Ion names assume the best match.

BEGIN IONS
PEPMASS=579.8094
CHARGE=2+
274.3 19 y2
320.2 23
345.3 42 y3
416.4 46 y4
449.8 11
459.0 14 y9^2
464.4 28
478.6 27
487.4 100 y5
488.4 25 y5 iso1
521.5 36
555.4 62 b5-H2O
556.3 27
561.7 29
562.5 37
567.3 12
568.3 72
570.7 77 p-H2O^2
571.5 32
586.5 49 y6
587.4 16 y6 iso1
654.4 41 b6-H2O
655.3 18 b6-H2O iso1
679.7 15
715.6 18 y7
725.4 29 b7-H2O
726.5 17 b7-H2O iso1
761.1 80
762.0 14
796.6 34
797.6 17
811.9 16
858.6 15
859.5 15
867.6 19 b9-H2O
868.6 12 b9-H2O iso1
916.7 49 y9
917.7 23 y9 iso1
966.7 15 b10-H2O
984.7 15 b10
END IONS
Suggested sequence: ELSNEVAAAVR (99%)
Modifications: none
Elemental formula: C48H83N15O18
Mass error: +0.2 ppm
Source protein: etheroleic acid synthase (CYP74J1, D8T6U4)
Position in protein: 344-354
Observed mass: 1157.604 Da

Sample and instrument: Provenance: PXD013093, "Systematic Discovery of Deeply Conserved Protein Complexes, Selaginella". The sample is from Selaginella moellendorffii. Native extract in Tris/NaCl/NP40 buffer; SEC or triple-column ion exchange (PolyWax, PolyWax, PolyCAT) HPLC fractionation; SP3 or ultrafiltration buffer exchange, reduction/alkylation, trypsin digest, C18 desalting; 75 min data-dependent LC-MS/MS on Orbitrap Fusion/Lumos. Conditions of this sample: run type: fraction series; material: green tissue; extract: native protein extract, size exclusion chromatography; fraction: SEC fraction 05. Digestion was done with trypsin. Acquisition instrument: Orbitrap Fusion Lumos. The fragment scans are low resolution (about ±0.5 m/z).